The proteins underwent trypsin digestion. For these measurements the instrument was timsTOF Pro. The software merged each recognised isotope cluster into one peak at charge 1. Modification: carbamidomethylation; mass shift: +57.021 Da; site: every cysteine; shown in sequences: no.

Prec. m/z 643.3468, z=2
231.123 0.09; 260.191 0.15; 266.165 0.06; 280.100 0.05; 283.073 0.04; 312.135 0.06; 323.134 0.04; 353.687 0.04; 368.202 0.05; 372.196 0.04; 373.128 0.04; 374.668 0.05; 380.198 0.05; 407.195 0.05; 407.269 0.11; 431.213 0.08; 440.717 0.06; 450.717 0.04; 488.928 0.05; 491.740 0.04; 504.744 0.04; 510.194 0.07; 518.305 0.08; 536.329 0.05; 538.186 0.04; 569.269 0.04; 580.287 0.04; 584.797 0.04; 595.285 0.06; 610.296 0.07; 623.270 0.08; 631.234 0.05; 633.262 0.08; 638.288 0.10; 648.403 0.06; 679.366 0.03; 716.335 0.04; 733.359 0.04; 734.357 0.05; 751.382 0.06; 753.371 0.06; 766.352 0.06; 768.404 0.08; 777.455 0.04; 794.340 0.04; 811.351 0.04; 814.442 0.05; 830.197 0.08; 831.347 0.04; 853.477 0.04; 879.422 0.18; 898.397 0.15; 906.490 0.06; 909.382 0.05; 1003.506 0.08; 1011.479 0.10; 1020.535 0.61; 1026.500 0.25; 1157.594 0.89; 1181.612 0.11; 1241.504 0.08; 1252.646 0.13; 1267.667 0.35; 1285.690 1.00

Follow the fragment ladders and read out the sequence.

Precursor (2+) at m/z 643.3468: neutral mass 1284.679 Da.

Here is the y series, read from the C-terminus and starting from water plus a proton (19.018):
y(n) 407.269: +388.251 = an unresolved gap
y(n) 648.403: +241.134 = a gap that fits L/I + Q (order open)
y(n) 777.455: +129.052 = E
y(n) 906.490: +129.035 = E
y(n) 1020.535: +114.045 = N
y(n) 1157.594: +137.059 = H
Beyond the last y ion, up to the whole peptide (MH+): 128.09 = K

Take a proton (1.007) as the start and read the b series from the N-terminus:
b2 266.165: +265.158 = a gap that fits H + K (order open)
b3 380.198: +114.033 = N
b5 638.288: +258.090 = tentatively E + E
b6 751.382: +113.094 = L/I
b7 879.422: +128.040 = Q
b8 1026.500: +147.078 = F
The gap from the last b ion to the whole peptide (MH+, less water) is 241.18, which corresponds to a gap that fits K + L/I (order open)

Reading, N- to C-terminus: KHNEELQF{241.18} (unresolved stretches are given as masses). L is written for L/I.

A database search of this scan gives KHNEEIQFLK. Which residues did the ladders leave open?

The gap of 241.18 is LK, calculated 241.179.
Calculated mass 1284.683 Da; observed 1284.679 Da.

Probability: 99%
Peak labels: p 1285.690, y9 1157.594, y8 1020.535, b8 1026.500, b7 879.422, y3 407.269, b5 638.288, b7-H2O++ 431.213, y4-NH3 518.305, y8-NH3 1003.506, int. HNEE 510.194, a5 610.296, y5 648.403, y7 906.490, b6 751.382, b2 266.165, b3 380.198, b6-NH3 734.357, b8-H2O++ 504.744, b6-H2O 733.359, y6 777.455